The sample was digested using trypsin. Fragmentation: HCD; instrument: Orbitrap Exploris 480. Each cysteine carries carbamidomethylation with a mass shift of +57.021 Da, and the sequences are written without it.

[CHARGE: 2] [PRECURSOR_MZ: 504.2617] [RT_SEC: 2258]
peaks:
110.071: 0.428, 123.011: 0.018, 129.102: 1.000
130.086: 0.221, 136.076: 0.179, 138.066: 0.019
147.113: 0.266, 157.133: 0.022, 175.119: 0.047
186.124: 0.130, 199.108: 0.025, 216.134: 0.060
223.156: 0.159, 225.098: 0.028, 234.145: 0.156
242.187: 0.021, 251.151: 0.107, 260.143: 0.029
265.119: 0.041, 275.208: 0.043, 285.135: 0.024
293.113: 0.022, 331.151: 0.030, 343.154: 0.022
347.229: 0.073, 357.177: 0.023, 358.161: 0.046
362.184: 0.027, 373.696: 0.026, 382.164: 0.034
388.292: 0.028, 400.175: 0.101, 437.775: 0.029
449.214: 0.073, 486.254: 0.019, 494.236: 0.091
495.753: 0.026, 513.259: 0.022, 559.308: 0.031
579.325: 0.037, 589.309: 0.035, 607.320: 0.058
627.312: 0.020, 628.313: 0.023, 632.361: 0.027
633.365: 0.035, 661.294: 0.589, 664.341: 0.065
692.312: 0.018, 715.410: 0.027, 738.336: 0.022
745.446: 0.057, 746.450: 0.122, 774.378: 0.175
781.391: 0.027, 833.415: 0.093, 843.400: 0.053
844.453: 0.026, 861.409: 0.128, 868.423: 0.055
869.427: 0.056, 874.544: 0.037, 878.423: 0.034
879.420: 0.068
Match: YERPDLSK
Est. probability: 99%
Mods: none | Formula: C44H70N12O15 | Monoisotopic mass: 1006.5084 Da | Error: +0.5 ppm | Matched intensity: 58% | Bonds covered: 6 of 7 | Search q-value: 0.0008 | Precursor neutral mass: 1006.509 Da | Order not fixed by the main ion series: P4-D5
Ion assignments:
129.102  y(1)-H2O+
130.086  y(1)-NH3+
136.076  Imm-Y
147.113  y(1)+
216.134  y(2)-H2O+
234.145  y(2)+
265.119  a(2)+
293.113  b(2)+
331.151  b(5)++
347.229  y(3)+
449.214  b(3)+
495.753  prec-NH3++
559.308  y(5)+
661.294  b(5)+
715.410  y(6)+
774.378  b(6)+
833.415  a(7)+
843.400  b(7)-H2O+
844.453  y(7)+
861.409  b(7)+